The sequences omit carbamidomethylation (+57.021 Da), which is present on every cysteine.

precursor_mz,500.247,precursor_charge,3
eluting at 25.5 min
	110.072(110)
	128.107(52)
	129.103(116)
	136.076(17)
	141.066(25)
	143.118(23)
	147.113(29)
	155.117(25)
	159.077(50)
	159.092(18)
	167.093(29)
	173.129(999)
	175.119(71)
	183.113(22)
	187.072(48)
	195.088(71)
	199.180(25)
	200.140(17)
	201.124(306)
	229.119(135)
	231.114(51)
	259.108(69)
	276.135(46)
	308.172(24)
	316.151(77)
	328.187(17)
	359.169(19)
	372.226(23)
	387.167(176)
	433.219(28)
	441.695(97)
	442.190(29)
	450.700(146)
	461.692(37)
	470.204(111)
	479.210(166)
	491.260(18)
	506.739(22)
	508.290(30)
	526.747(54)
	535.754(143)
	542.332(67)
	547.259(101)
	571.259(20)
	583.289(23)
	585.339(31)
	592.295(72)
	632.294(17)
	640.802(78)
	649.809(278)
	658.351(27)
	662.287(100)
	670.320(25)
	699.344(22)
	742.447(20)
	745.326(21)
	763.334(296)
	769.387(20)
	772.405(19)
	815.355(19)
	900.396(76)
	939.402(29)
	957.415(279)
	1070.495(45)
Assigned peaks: y1 +R (175.12); y4 +SGN (433.22); y5 +N (547.26); y6 +D (662.29); y7 +T (763.33); y8 +H (900.40); y8++ (450.70); y9 +G (957.42); y9++ (479.21); y10 +I (1070.50); y10++ (535.75); y11++ +I (592.30); y12++ +D (649.81); y13++ +V (699.34); b2 +TV (201.12); b3 +D (316.15); y7-H2O (745.33); y8-H2O++ (441.70); y8-NH3++ (442.19); y9-H2O (939.40); y9-H2O++ (470.20); y10-H2O++ (526.75); y11-H2O++ (583.29); y12-H2O++ (640.80); b2-H2O (183.11); a2 (173.13); internal-GH-CO (167.09); internal-GH (195.09); internal-DI (229.12); internal-IGH (308.17); internal-VDI (328.19); imm(H) (110.07)
Peptide call: TVDIIGHTDNSGNR
Confidence in the match: about even
Could also be: TVDLIGHTDNSGNR, about even
The sequence fits with Ile and with Leu.

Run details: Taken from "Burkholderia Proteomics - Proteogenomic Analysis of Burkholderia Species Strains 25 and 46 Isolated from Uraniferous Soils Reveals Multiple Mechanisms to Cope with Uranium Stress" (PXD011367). Taxonomy: Burkholderia sp. H5.7(2011). Conditions of this sample: strain: SRS-46; genome: SAMN08567954; material: cells; treatment: untreated (no uranium); dose: 0 µM uranium; time: 1 day; medium: 4 M medium with 0.04% yeast extract. Protein digestion was performed with trypsin. MS used: Q Exactive.